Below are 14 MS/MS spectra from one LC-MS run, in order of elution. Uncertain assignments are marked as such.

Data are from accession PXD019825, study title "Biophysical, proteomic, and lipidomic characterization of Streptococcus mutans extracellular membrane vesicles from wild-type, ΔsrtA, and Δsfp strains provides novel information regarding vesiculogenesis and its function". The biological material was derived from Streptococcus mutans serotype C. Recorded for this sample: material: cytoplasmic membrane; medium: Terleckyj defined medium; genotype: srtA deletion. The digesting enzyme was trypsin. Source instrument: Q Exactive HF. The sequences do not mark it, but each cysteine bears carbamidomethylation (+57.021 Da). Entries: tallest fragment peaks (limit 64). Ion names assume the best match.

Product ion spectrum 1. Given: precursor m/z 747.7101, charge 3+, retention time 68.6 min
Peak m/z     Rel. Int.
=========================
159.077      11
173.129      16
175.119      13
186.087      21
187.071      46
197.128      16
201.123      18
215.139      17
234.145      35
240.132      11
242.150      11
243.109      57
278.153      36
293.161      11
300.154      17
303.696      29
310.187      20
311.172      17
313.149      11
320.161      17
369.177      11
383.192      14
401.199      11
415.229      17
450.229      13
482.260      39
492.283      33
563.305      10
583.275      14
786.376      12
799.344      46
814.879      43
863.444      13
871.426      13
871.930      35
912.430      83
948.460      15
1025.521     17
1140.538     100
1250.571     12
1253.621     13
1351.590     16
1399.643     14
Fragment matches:
912.430,y16-NH3++
187.071,b2
814.879,y14++
482.260,b5-H2O
278.153,y2
492.283,y4
300.154,b3
383.192,b4-H2O
1399.643,y11
871.426,y15++
786.376,y13++
159.077,a2
242.150,internal IGA
401.199,b4
Proposed peptides:
1. GELTVIGATTQDEYRN(+0.98)TIMK: 70%
2. GELTVIGATTQ(+0.98)DEYRNTIMK: 15%

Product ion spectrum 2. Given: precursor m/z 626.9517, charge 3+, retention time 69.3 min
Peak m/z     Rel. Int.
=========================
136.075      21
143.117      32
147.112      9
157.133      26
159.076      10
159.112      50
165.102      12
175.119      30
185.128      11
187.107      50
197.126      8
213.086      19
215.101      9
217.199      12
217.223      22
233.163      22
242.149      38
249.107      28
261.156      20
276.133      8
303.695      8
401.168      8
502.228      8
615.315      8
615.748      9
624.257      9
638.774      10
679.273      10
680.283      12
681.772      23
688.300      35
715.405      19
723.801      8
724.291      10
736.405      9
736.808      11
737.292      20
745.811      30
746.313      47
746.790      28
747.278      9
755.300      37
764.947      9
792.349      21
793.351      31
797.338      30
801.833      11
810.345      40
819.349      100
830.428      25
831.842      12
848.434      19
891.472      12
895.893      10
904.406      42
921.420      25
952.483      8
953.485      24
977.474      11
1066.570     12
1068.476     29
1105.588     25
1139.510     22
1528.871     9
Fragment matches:
819.349,y15++
746.313,y14++ iso1
904.406,y17++
810.345,y15-H2O++
242.149,b3
688.300,y13++
745.811,y14++
261.156,y2
737.292,y14-NH3++
736.808,y14-H2O++
895.893,y17-NH3++
638.774,y12++
147.112,y1
Proposed peptides:
1. AGIFDVTSESTSSGLQNK and a calcium ion in place of two protons (+37.947 Da), position not fixed by the fragments: 30%

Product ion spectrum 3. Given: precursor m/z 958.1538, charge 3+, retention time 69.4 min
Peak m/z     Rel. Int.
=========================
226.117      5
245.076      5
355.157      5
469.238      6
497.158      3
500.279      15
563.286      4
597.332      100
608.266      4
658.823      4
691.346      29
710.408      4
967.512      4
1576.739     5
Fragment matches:
597.332,y5
691.346,b6
500.279,y4
1576.739,b14
226.117,internal QP
355.157,internal PQE
710.408,y6
563.286,b5
967.512,y8
658.823,b12-H2O++
Proposed peptides:
1. TRSFAQPQESTTLESQLEQLPPQQK isolated at M+1: 85%

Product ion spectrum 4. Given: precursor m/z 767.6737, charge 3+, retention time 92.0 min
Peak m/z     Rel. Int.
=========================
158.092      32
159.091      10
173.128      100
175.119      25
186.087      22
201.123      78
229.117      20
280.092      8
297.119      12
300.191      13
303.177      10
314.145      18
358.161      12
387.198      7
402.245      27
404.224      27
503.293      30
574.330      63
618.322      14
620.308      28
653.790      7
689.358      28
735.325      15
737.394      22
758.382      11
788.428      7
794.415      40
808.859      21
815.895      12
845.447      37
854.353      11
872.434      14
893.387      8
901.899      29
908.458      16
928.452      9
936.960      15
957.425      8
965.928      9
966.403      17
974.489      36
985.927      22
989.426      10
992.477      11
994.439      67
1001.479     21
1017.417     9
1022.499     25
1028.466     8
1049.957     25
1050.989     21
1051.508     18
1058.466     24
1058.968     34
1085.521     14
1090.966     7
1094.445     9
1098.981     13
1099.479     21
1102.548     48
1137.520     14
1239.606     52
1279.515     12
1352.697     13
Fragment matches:
173.128,internal VT-CO
201.123,internal VT
994.439,y17++
574.330,y6
794.415,y8
1058.968,y18++ iso1
158.092,a2
503.293,y5
901.899,y15++
404.224,y4
175.119,y1
1049.957,y18-NH3++
1022.499,y10
1058.466,y18++
737.394,y7
186.087,b2
985.927,y17-NH3++
808.859,y14++
314.145,b3
908.458,y9
735.325,y13++
297.119,b3-NH3
1279.515,b10
159.091,immonium W
303.177,y3
965.928,y16++
893.387,y15-NH3++
387.198,y4-NH3
653.790,y12++
Proposed peptides:
1. NAQGQWFYFDNNGYAVTGAR with a sodium ion in place of a proton (+21.982 Da); the site is not settled: 90%

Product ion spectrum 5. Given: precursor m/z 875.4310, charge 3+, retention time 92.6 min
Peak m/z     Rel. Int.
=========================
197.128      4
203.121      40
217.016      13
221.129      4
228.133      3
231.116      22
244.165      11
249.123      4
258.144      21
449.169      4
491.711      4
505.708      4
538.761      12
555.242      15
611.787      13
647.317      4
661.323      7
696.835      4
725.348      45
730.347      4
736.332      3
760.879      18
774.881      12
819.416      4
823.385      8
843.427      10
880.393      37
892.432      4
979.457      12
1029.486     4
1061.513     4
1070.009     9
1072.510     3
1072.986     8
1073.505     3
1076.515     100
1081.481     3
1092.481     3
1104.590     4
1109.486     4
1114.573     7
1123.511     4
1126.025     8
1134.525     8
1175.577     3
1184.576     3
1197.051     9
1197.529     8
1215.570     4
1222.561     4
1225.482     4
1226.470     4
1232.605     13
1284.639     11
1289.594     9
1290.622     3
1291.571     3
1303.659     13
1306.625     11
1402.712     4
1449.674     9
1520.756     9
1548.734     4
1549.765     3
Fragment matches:
1076.515,y11
880.393,y9
258.144,b3
1232.605,y13
1303.659,y14
979.457,y10
538.761,y11++
1070.009,y22++
1449.674,b15
823.385,y8
1126.025,y23-NH3++
1134.525,y23++
1061.513,y22-NH3++
1215.570,y13-NH3
197.128,internal VP
1109.486,b11
1402.712,y15
1222.561,b12
228.133,internal NI
736.332,y7
1092.481,b11-NH3
1175.577,y12
Proposed peptides:
1. SGLVESGDNIVIVAGVPVGSGGTNTMR plus a potassium ion in place of a proton (+37.956 Da), site not determined: 90%

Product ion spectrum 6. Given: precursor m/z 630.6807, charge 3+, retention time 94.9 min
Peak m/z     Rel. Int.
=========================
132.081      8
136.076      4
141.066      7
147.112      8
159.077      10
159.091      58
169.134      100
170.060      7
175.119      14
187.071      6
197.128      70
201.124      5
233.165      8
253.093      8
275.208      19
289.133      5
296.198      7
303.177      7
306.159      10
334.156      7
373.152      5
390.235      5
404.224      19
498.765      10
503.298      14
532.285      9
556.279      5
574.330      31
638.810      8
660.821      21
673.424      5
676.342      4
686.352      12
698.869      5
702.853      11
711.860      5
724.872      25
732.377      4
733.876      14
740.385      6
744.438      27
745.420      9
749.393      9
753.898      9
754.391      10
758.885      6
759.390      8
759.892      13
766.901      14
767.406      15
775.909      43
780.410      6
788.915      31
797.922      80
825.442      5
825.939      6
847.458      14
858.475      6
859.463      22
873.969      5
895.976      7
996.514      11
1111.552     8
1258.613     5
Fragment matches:
169.134,a2
797.922,y15++
197.128,b2
788.915,y15-H2O++
275.208,y2
847.458,y16++
749.393,y14++
532.285,y15+++
147.112,y1
296.198,b3
895.976,y17++
740.385,y14-H2O++
698.869,y13++
390.235,y3
673.424,y6
Proposed peptides:
1. VPVPTGSVTELVAVLDKK, carrying a calcium ion in place of two protons (+37.947 Da) at an undetermined site: 90%

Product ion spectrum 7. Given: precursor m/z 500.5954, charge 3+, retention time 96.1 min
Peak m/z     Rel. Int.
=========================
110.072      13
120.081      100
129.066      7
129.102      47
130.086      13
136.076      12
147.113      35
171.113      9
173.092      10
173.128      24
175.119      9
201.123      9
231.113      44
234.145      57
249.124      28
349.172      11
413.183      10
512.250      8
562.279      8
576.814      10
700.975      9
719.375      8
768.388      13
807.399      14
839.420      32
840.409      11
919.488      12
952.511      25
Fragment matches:
120.081,immonium F
234.145,y2
129.102,y1-H2O
147.113,y1
839.420,y8
249.124,a2
952.511,y9
173.128,internal TV-CO
768.388,y7
130.086,y1-NH3
349.172,y6++
576.814,y11++
173.092,internal AT
201.123,internal TV
Proposed peptides:
1. EFATVLAALNVDSK and a sodium ion in place of a proton (+21.982 Da), position not fixed by the fragments: 90%

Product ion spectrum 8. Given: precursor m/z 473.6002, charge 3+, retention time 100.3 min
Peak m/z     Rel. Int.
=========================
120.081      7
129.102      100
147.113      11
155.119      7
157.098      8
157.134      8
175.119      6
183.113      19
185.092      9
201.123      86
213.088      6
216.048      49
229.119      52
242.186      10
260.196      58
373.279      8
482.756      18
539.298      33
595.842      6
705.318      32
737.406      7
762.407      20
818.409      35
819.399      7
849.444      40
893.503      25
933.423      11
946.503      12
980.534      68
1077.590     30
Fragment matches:
129.102,internal GV-CO
201.123,a2
980.534,y9
260.196,y2
229.119,b2
539.298,y10++
1077.590,y10
893.503,y8
242.186,y2-H2O
185.092,internal PS
373.279,y3
157.098,internal GV
737.406,y6
595.842,y11++
Proposed peptides:
1. LDLPSGVNVEIKL + a sodium ion in place of a proton (+21.982 Da) (site open): 90%

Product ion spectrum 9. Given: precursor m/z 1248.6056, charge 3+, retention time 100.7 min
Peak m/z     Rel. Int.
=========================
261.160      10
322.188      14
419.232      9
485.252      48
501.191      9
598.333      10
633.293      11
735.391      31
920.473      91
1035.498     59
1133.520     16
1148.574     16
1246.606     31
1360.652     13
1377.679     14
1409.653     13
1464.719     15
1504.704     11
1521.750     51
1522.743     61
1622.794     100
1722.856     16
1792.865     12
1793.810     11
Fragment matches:
1622.794,y14
920.473,y7
1522.743,b12
1035.498,y8
1521.750,y13
485.252,y3
735.391,y5
1246.606,b10
1148.574,y9
1133.520,b9
1464.719,y12
322.188,y2
1377.679,y11
1360.652,y11-NH3
1409.653,b11
1792.865,y16
633.293,b5
1504.704,y13-NH3
598.333,y4
261.160,b2
Proposed peptides:
1. FIENEEGKWLYLGEDGAAVTGSQTIN(+0.98)GQHLYFR: 98%

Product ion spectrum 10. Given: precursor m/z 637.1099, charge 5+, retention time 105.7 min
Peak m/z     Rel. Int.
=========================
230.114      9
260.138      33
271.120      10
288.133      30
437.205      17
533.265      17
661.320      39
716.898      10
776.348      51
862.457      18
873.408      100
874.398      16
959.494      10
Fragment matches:
873.408,y7
776.348,y6
661.320,y5
260.138,a2
288.133,b2
437.205,y7++
533.265,y4
230.114,internal TQ
Proposed peptides:
1. TWTQSTEKDFRPLLMTWWPDQETQR isolated at M+1: 60%

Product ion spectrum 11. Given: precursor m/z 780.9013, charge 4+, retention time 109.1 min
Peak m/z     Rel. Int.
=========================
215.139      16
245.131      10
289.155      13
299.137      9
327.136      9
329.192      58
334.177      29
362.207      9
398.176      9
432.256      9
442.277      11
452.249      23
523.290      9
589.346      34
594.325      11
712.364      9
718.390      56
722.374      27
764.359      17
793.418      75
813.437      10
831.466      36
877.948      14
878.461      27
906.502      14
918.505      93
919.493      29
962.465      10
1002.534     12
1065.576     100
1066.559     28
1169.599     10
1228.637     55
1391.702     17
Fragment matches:
793.418,y8
1228.637,b10
722.374,y7
452.249,y4
215.139,b2
906.502,y9
877.948,b15++
289.155,y6-NH3++
1002.534,b8
594.325,y6
813.437,b14++
362.207,b3
523.290,y5
Proposed peptides:
1. TIFVKEHFPEVQAVEMEGAAIAQAAYAAK isolated at M+1: 90%

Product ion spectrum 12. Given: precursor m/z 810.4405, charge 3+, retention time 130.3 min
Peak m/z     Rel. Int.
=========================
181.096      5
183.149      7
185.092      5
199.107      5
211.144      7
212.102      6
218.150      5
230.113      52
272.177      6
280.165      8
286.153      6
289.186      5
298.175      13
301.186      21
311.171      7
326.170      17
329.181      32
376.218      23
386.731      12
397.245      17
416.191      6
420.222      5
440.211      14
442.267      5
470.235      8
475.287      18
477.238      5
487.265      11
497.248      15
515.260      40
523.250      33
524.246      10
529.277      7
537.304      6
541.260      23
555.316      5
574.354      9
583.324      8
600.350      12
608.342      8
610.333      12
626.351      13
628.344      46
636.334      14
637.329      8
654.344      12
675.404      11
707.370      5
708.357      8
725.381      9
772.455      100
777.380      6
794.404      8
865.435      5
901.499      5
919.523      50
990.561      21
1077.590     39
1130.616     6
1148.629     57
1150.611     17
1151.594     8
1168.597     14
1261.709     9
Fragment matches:
329.181,b4
301.186,a4
311.171,b4-H2O
Proposed peptides:
1. SGALFVLTEIFDKTAYSNIALR: 30%

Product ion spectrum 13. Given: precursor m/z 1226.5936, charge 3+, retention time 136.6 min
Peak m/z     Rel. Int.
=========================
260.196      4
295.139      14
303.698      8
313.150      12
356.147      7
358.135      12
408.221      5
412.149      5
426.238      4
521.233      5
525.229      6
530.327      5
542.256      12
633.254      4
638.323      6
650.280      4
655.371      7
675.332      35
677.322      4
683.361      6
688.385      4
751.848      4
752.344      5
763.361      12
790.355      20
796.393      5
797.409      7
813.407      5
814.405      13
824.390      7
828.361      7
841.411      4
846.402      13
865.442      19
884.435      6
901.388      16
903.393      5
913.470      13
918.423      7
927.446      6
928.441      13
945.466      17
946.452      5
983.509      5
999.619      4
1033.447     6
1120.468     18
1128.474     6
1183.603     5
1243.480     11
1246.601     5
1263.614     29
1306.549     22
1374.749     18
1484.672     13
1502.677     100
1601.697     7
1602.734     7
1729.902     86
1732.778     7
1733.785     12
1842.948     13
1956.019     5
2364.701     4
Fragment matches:
1502.677,y13
675.332,y6
1263.614,b12
1306.549,y11
790.355,y7
1120.468,y10
945.466,b9-H2O
901.388,y8-NH3
295.139,internal PNT-H2O
1484.672,y13-H2O
846.402,b8-H2O
313.150,internal PNT
763.361,b7
1733.785,y15 iso1
1732.778,y15
918.423,y8
1033.447,y9
1246.601,b12-NH3
521.233,b5
752.344,y13++ iso1
946.452,b9-NH3
751.848,y13++
260.196,y2
633.254,b6-NH3
650.280,b6
Proposed peptides:
1. SATNFEITVSNVPNTISGIMVPVWSDQN(+0.98)GQDDIK: 45%
2. SATNFELTVSNVPNTISGIMVPVWSDQN(+0.98)GQDDIK: 45%

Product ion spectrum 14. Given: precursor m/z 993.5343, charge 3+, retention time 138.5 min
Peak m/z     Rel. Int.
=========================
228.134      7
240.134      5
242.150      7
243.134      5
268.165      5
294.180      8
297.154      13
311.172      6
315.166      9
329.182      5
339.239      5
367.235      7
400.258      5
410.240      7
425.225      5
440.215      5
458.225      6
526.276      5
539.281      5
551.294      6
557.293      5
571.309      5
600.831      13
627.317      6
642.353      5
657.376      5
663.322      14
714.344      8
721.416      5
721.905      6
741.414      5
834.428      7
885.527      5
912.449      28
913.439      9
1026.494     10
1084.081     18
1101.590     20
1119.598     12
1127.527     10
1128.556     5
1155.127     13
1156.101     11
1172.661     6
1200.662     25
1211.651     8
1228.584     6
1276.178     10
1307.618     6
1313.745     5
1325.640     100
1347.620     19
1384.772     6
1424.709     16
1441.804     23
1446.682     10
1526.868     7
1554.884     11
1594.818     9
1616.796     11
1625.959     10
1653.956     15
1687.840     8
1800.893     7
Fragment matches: none
Proposed peptides: unidentified